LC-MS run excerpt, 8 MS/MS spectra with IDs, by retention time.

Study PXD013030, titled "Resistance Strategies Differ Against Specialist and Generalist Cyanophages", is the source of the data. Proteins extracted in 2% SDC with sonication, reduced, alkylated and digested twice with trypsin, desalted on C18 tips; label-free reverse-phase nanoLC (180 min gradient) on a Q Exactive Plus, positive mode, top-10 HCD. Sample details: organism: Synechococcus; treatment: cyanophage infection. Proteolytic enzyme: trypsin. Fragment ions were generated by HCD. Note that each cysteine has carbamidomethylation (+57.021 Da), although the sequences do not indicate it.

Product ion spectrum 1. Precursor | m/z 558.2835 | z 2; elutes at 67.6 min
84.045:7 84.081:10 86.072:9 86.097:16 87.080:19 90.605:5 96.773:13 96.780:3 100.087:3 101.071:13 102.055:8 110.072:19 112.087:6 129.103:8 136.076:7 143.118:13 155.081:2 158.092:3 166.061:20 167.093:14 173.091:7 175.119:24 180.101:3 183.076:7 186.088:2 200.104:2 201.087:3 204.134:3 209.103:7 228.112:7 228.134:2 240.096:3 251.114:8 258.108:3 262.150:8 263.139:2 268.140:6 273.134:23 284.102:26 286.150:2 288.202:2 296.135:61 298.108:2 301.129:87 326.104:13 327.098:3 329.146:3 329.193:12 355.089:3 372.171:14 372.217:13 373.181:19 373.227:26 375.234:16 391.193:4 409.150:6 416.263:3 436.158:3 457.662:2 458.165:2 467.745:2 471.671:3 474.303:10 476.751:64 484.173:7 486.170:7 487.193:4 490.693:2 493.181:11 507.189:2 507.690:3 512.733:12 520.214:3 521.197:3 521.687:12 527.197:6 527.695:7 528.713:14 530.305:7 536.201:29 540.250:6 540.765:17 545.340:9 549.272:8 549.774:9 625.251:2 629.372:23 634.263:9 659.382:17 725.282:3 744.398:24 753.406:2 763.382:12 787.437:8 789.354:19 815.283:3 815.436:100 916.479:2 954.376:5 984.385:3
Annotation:
ion	m/z
y1	175.119
y3	416.263
y4	530.305
y5	629.372
y6	744.398
y7	815.436
y8^2	476.751
b2	301.129
b3	372.171
b4	487.193
y1-NH3	158.092
y2-NH3	286.150
y8-H2O^2	467.745
a2	273.134
precursor-H2O^2	549.272
precursor-NH3^2	549.774
int. DVN	329.146
imm(Q-NH3)	84.045
imm(L/I)	86.097
imm(Q)	101.071
imm(H)	110.072
imm(R-NH3)	112.087
imm(Y)	136.076
Best candidate: YHADVNLQR - almost certain, 99%
Elemental formula: C48H74N16O15 | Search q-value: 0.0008 | Residues the ladder does not order: L7-Q8

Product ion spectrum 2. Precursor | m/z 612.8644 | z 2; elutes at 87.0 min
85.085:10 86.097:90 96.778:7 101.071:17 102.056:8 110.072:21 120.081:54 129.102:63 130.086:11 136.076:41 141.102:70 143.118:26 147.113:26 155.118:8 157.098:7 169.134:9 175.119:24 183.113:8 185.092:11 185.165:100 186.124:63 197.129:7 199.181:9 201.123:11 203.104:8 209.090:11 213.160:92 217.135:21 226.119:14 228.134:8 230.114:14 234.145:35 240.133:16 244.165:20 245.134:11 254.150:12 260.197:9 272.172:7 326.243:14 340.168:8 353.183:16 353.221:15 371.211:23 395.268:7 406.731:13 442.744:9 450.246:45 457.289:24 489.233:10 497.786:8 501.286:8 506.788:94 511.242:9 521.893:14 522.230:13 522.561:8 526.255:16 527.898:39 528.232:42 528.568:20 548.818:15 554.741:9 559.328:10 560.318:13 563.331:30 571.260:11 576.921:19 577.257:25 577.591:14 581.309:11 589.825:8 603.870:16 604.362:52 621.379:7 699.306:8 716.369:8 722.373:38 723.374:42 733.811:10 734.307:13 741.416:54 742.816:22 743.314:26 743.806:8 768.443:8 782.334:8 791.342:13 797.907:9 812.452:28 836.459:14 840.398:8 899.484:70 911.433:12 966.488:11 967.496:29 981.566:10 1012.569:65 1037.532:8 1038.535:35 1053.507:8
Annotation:
ion	m/z
y1	147.113
y2	244.165
y4	457.289
y5	604.362
y6	741.416
y6^2	371.211
y7	812.452
y7^2	406.731
y8	899.484
y8^2	450.246
y9	1012.569
y9^2	506.788
y10^2	563.331
b2	213.160
b3	326.243
b7	768.443
b9	981.566
y1-H2O	129.102
y1-NH3	130.086
y9-H2O^2	497.786
b4-H2O	395.268
a2	185.165
int. LS-H2O	183.113
int. LS	201.123
imm(L/I)	86.097
imm(H)	110.072
imm(F)	120.081
Best candidate: VILSAHFGRPK - almost certain, 99%
Elemental formula: C57H93N17O13 | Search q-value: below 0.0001 | Residues the ladder does not order: G8-R9

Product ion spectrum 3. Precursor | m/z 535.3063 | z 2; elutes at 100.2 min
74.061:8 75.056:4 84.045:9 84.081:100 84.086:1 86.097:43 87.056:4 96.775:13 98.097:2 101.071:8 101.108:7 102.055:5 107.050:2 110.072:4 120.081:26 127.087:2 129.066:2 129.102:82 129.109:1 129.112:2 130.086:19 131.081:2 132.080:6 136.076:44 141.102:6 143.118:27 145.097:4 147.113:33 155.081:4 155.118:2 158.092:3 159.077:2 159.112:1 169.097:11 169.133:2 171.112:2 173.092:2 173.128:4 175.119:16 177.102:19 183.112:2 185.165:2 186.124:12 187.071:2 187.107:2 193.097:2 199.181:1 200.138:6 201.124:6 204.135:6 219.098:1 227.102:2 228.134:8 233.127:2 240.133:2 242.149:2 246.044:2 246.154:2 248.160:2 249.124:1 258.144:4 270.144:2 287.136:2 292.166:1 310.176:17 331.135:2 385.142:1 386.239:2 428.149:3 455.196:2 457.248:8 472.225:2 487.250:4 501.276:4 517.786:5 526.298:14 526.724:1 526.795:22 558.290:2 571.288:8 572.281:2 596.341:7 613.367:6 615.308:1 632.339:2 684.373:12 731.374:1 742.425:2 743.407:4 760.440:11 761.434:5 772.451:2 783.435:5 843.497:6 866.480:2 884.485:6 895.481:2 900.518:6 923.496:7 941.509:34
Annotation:
ion	m/z
y1	147.113
y2	310.176
y3	457.248
y4	571.288
y5	684.373
y6	783.435
y7	884.485
y8	941.509
b2	186.124
b4	386.239
b6	613.367
b7	760.440
b8	923.496
y1-H2O	129.102
y1-NH3	130.086
y2-H2O	292.166
y7-H2O	866.480
b2-NH3	169.097
b3-NH3	270.144
b6-NH3	596.341
b7-H2O	742.425
b7-NH3	743.407
a1	101.108
precursor-H2O^2	526.298
precursor-NH3^2	526.795
int. GT-CO	131.081
int. GT	159.077
int. TV-CO	173.128
int. TV-H2O	183.112
int. LN-CO	200.138
int. TV	201.124
int. LN	228.134
int. GTV-H2O	240.133
int. GTV	258.144
imm(T)	74.061
imm(K-NH3)	84.081
imm(L/I)	86.097
imm(N)	87.056
imm(F)	120.081
imm(Y)	136.076
Best candidate: KGTVLNFYK - almost certain, 99%
Elemental formula: C51H80N12O13 | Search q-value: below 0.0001 | Residues the ladder does not order: none

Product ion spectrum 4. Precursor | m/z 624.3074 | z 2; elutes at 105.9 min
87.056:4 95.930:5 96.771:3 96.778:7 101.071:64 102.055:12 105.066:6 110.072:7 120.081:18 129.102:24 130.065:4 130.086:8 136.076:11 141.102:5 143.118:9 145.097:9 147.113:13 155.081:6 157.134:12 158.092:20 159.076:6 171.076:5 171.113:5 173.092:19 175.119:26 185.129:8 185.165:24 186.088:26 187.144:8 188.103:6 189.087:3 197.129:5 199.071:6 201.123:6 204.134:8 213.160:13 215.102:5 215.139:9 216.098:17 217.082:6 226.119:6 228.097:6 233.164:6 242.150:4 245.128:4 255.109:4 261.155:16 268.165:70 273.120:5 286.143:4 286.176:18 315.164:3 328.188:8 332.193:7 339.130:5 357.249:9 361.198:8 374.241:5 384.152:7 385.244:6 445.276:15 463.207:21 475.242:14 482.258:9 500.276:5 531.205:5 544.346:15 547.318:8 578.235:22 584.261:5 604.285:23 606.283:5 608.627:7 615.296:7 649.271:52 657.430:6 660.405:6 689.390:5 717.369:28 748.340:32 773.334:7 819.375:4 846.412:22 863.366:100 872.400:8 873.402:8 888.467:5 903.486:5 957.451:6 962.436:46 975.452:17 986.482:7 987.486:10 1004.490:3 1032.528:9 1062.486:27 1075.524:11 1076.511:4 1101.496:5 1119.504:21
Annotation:
ion	m/z
y1	175.119
y3	463.207
y4	578.235
y5	649.271
y6	748.340
y7	863.366
y8	962.436
y9	1075.524
b2	173.092
b3	286.176
b4	385.244
b5	500.276
y1-NH3	158.092
b2-H2O	155.081
b3-H2O	268.165
b5-H2O	482.258
a2	145.097
a4	357.249
precursor-H2O^2	615.296
int. LVD	328.188
imm(Q)	101.071
Best candidate: ATLVDVADQCR - almost certain, 99%
Elemental formula: C50H86N16O19S | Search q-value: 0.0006 | Residues the ladder does not order: A1-T2, Q9-C10

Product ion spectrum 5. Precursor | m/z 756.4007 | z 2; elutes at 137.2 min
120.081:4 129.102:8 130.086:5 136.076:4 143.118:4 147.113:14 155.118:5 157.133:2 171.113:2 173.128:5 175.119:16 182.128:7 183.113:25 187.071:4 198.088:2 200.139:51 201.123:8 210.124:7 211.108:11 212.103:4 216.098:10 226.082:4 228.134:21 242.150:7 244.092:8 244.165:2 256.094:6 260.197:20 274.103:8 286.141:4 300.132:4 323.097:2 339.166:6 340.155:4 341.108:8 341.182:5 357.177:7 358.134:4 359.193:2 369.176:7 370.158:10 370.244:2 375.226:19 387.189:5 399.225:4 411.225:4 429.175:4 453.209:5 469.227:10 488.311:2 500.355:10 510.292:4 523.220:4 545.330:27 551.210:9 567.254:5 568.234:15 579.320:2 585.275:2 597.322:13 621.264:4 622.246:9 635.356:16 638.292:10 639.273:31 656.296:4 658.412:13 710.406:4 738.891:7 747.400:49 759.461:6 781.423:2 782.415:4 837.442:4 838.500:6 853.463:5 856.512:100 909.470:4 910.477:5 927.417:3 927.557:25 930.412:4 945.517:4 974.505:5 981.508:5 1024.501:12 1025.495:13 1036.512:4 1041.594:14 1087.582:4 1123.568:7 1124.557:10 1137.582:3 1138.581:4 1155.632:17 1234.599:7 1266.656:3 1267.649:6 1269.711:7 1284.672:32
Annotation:
ion	m/z
y1	147.113
y2	260.197
y3	375.226
y4	488.311
y5	545.330
y6	658.412
y7	759.461
y8	856.512
y9	927.557
y10	1041.594
y11	1155.632
y12	1284.672
b2	228.134
b3	357.177
b6	656.296
b10	1024.501
b11	1137.582
y1-H2O	129.102
y1-NH3	130.086
y8-H2O	838.500
y12-H2O	1266.656
y12-NH3	1267.649
b2-H2O	210.124
b2-NH3	211.108
b3-H2O	339.166
b3-NH3	340.155
b4-H2O	453.209
b5-H2O	567.254
b5-NH3	568.234
b6-H2O	638.292
b6-NH3	639.273
b12-H2O	1234.599
a2	200.139
precursor-H2O^2	747.400
int. LG-CO	143.118
int. LG	171.113
int. EN-CO	216.098
int. EN-H2O	226.082
int. EN	244.092
int. GID	286.141
int. NNA	300.132
int. ENN	358.134
int. LGID	399.225
int. ENNA	429.175
int. PTLGID	597.322
b10 M+1	1025.495
b11 M+1	1138.581
Best candidate: QVENNAPTLGIDLK - highly likely, 90%
Elemental formula: C65H110N18O23 | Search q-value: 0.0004 | Residues the ladder does not order: Q1-V2

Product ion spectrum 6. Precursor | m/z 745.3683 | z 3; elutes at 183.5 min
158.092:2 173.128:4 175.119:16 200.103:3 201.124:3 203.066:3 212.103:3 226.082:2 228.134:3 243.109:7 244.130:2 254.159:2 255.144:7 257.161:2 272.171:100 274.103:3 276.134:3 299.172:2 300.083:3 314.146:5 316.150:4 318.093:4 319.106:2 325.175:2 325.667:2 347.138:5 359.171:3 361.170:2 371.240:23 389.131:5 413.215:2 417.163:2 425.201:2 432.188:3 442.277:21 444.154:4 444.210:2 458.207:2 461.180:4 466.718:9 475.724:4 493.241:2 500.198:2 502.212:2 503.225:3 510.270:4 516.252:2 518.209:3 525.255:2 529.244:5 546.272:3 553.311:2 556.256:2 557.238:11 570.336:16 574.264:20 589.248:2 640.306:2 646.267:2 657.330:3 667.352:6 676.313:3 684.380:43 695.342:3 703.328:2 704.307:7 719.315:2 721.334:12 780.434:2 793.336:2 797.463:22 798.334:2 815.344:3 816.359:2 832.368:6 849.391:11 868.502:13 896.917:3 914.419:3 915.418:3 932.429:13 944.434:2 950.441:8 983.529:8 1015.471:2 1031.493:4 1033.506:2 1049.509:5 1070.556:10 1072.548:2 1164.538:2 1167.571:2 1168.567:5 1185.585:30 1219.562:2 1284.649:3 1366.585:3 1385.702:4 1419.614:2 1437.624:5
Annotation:
ion	m/z
y1	175.119
y2	272.171
y3	371.240
y4	442.277
y5	570.336
y6	684.380
y7	797.463
y8	868.502
y9	983.529
y10	1070.556
y11	1185.585
y12	1284.649
y13	1385.702
b3	200.103
b4	347.138
b5	461.180
b6	574.264
b7	721.334
b8	849.391
b9	950.441
b10	1049.509
b11	1164.538
b13	1366.585
b14	1437.624
y1-NH3	158.092
y2-H2O	254.159
y2-NH3	255.144
y5-NH3	553.311
y6-NH3	667.352
y7-NH3	780.434
y11-H2O	1167.571
y11-NH3	1168.567
b5-NH3	444.154
b6-CH4SO	510.270
b6-H2O	556.256
b6-NH3	557.238
b7-CH4SO	657.330
b7-H2O	703.328
b7-NH3	704.307
b8-NH3	832.368
b9-H2O	932.429
b10-H2O	1031.493
b14-H2O	1419.614
a6	546.272
int. TV-CO	173.128
int. TV	201.124
int. DS	203.066
int. NL	228.134
int. NQ	243.109
int. SDA	274.103
int. FQ	276.134
int. ALN	299.172
int. DSD-H2O	300.083
int. NQA	314.146
int. TVD	316.150
int. DSD	318.093
int. GM(+15.99)N	319.106
int. DSDA	389.131
int. NQAV	413.215
int. VDSD	417.163
int. GM(+15.99)NL	432.188
int. QTVD	444.210
Best candidate: AAGM(+15.99)NLFQTVDSDALNQAVPR - almost certain, 99%
Elemental formula: C94H152N28O33S | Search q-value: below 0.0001 | Residues the ladder does not order: A1-G3

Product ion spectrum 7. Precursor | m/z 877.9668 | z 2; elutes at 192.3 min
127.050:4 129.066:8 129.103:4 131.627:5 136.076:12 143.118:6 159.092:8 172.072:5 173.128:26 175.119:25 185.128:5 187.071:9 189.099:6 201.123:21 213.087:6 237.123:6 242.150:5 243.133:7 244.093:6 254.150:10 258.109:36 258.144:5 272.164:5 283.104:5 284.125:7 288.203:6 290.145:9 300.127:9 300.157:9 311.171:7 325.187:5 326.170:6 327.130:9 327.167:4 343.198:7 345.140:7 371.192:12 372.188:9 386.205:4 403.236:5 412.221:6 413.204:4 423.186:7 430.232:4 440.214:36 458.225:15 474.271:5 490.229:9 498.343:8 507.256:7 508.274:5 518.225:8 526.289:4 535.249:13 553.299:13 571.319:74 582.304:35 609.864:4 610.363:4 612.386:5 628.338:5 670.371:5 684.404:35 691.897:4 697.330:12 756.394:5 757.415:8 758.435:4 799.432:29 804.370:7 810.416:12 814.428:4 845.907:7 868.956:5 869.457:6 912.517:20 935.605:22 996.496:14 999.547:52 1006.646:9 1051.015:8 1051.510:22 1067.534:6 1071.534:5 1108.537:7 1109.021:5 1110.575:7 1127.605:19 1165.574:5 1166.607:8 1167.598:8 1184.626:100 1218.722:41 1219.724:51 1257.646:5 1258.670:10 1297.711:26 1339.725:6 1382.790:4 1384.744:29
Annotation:
ion	m/z
y1	175.119
y2	290.145
y4	474.271
y6	684.404
y7	799.432
y8	912.517
y9	999.547
y10	1127.605
y12	1297.711
y13	1384.744
b2	129.066
b3	258.109
b4	371.192
b5	458.225
b8	756.394
b11	1071.534
b12	1184.626
y3-NH3	386.205
y10-NH3	1110.575
b5-H2O	440.214
b6-H2O	553.299
b12-H2O	1166.607
b12-NH3	1167.598
a4	343.198
a5	430.232
precursor-H2O^2	868.956
precursor-NH3^2	869.457
int. LS-CO	173.128
int. AL	185.128
int. GE	187.071
int. LS	201.123
int. EL	243.133
int. SLG	258.144
int. GEL	300.157
int. DLP	326.170
Best candidate: AGELSLGQSLDLPALDR - almost certain, 99%
Elemental formula: C75H127N21O27 | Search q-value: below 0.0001 | Residues the ladder does not order: A1-G2, L6-G7, A14-L15

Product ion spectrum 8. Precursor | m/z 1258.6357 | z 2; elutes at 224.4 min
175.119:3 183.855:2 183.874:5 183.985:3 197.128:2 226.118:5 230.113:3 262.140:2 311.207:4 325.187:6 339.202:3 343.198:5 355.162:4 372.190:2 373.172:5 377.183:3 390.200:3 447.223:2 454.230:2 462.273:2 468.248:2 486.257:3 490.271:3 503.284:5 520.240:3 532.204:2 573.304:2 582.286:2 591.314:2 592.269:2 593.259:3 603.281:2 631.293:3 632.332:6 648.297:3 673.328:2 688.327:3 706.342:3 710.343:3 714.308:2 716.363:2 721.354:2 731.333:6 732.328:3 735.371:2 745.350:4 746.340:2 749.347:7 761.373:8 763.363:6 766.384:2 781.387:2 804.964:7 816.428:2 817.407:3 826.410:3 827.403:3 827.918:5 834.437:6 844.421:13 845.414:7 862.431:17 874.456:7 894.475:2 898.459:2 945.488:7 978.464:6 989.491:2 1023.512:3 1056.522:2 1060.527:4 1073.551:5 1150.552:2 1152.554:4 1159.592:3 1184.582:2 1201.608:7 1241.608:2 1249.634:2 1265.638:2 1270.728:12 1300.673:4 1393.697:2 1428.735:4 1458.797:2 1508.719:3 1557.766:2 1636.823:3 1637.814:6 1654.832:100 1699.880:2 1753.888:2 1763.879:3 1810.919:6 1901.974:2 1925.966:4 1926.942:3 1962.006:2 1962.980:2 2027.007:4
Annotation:
ion	m/z
y2	262.140
y3	390.200
y4	503.284
y5	632.332
y6	761.373
y7	874.456
y8	945.488
y9	1073.551
y10	1201.608
y11	1300.673
y12	1428.735
y13	1557.766
y14	1654.832
y14^2	827.918
y15	1753.888
y16	1810.919
y17	1925.966
y18	2027.007
b3	343.198
b4	490.271
b5	591.314
b6	706.342
b7	763.363
b8	862.431
y3-H2O	372.190
y3-NH3	373.172
y4-NH3	486.257
y9-NH3	1056.522
y10-NH3	1184.582
y14-H2O	1636.823
y14-NH3	1637.814
b2-H2O	197.128
b3-H2O	325.187
b5-H2O	573.304
b6-H2O	688.327
b7-H2O	745.350
b7-NH3	746.340
b8-H2O	844.421
b8-NH3	845.414
a4	462.273
a7	735.371
a8	834.437
precursor-H2O^2	1249.634
int. TQ	230.113
int. PEQ	355.162
int. TQF	377.183
int. VPEQ	454.230
int. PEQVQ	582.286
Best candidate: ITQFTDGVPEQVQQALEELQDK - almost certain, 99%
Elemental formula: C109H174N28O40 | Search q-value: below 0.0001 | Residues the ladder does not order: I1-Q3, D21-K22